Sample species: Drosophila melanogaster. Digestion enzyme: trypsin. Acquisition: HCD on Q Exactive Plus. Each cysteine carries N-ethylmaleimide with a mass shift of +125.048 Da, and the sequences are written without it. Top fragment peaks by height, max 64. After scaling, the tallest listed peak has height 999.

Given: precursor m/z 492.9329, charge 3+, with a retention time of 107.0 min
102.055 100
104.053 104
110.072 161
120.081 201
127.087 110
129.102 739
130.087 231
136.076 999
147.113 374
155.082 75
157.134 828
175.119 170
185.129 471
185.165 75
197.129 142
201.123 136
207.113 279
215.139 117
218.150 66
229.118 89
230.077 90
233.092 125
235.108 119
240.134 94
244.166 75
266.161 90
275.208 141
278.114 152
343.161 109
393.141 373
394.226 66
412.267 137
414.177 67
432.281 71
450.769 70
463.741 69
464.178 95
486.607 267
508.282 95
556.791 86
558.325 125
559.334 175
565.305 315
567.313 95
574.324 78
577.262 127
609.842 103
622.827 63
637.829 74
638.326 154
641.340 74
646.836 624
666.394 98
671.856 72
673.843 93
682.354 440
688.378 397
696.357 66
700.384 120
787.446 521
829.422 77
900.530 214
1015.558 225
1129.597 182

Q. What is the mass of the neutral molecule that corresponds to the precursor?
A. 1475.777 Da, the result of (m/z minus 1.00728) times 3.

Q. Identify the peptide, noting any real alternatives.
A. LAYNDLVEFHKK 0.99

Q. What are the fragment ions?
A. 102.055 = immonium E; 110.072 = immonium H; 120.081 = immonium F; 129.102 = y1-H2O; 130.087 = y1-NH3; 136.076 = immonium Y; 147.113 = y1; 157.134 = a2; 185.129 = b2; 201.123 = internal DL-CO; 207.113 = internal AY-CO; 229.118 = internal DL; 230.077 = internal ND; 235.108 = internal AY; 266.161 = internal HK; 275.208 = y2; 278.114 = internal YN; 343.161 = internal NDL; 393.141 = internal YND; 394.226 = y6++; 412.267 = y3; 414.177 = internal EFH; 450.769 = y7++; 464.178 = internal AYND; 508.282 = y8++; 556.791 = y9-NH3++; 559.334 = y4; 565.305 = y9++; 577.262 = b5; 637.829 = y10-H2O++; 638.326 = y10-NH3++; 646.836 = y10++; 673.843 = y11-NH3++; 682.354 = y11++; 688.378 = y5; 787.446 = y6; 900.530 = y7; 1015.558 = y8; 1129.597 = y9

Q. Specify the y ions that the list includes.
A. y1, y2, y3, y4, y5, y6, y7, y8, y9, y10 and y11.

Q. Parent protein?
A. Presequence protease, mitochondrial (CG3107, Q9V9E3), residues 269 to 280.

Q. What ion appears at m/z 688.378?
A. Ion y5 is the peak at m/z 688.378: the last 5 residues (EFHKK), charge 1+.

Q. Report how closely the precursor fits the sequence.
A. Calculated m/z: 492.9330; error: -0.3 ppm.